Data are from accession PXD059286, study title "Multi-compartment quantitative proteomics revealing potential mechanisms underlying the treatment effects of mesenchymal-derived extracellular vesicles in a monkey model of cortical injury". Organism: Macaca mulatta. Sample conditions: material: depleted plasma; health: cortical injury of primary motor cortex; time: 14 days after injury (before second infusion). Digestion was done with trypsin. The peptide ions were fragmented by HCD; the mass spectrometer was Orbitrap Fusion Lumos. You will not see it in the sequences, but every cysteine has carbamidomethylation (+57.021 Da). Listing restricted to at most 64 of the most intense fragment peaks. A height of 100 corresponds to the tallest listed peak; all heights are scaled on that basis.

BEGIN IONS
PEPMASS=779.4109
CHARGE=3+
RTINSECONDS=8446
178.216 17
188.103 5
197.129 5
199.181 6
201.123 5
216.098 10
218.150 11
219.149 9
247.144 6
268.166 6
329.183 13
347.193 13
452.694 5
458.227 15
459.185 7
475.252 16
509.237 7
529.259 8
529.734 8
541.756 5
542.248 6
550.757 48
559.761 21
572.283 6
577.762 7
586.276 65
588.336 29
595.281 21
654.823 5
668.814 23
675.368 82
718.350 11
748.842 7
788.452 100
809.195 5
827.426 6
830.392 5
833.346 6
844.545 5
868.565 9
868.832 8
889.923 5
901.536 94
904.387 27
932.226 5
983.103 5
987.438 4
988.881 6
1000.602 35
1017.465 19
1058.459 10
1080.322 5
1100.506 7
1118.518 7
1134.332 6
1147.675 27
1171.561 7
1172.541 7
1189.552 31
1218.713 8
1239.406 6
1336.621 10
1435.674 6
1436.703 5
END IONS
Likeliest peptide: NTNEKDMALTAFVLISLQEAK - 99%
Modifications: none
Calculated mass: 2335.2093 Da
Precursor mass error: +0.7 ppm
Measured neutral mass: 2335.211 Da
Order not shown by the fragments: N1-T2, N3-E4, K5-M7, A20-K21
Interpreted peaks: y7 (788.452); y8 (901.536); y6 (675.368); b11-H2O++ (586.276); b10-H2O++ (550.757); y9 (1000.602); b11 (1189.552); y5 (588.336); y10 (1147.675); b8 (904.387); b12++ (668.814); b11++ (595.281); b10++ (559.761); b9 (1017.465); y4 (475.252); y4-NH3 (458.227); y3-H2O (329.183); y3 (347.193); y2 (218.150); b13++ (718.350); b12 (1336.621); b2 (216.098); internal FV-CO (219.149); y11 (1218.713); b10-H2O (1100.506); b4 (459.185); b10 (1118.518); b9++ (509.237); internal FV (247.144); b7 (833.346); y2-NH3 (201.123); a2 (188.103); b8++ (452.694)